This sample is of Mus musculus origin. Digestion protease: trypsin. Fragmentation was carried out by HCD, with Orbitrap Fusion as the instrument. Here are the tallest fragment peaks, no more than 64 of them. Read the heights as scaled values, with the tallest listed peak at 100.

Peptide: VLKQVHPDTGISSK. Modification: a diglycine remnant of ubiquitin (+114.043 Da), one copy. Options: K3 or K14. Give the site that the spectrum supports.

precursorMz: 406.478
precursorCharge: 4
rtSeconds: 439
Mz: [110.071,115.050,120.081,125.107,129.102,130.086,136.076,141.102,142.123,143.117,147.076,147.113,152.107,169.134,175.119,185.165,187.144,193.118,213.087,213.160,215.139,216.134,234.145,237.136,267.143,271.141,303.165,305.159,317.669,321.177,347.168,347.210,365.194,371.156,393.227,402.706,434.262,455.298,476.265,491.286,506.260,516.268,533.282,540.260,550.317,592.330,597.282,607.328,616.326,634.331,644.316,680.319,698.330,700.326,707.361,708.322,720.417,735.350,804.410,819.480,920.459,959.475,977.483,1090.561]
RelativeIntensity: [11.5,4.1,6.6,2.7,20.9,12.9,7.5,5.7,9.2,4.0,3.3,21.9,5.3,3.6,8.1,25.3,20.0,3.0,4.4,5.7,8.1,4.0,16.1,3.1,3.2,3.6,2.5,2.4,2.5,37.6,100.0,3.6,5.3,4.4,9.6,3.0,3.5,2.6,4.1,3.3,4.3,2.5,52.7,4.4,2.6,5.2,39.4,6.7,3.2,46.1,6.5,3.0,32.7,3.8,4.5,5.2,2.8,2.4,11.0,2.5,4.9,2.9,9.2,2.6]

Site = K3; peptide = VLK[+114.0429]QVHPDTGISSK. K3, not K14, is consistent with y1 at 147.113, y2 at 234.145 and y3 at 321.177.

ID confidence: 0.99
Matched peaks: 147.11: y1; 234.15: y2; 321.18: y3; 434.26: y4; 491.29: y5; 592.33: y6; 707.36: y7; 804.41: y8; 402.71: y8^2; 213.16: b2; 455.30: b3; 819.48: b6; 129.10: y1-H2O; 130.09: y1-NH3; 216.13: y2-H2O; 303.17: y3-H2O; 237.14: y5-H2O^2; 185.17: a2; 365.19: internal QVH; 371.16: internal PDTG; 607.33: internal K[+114.0429]QVH; 110.07: imm H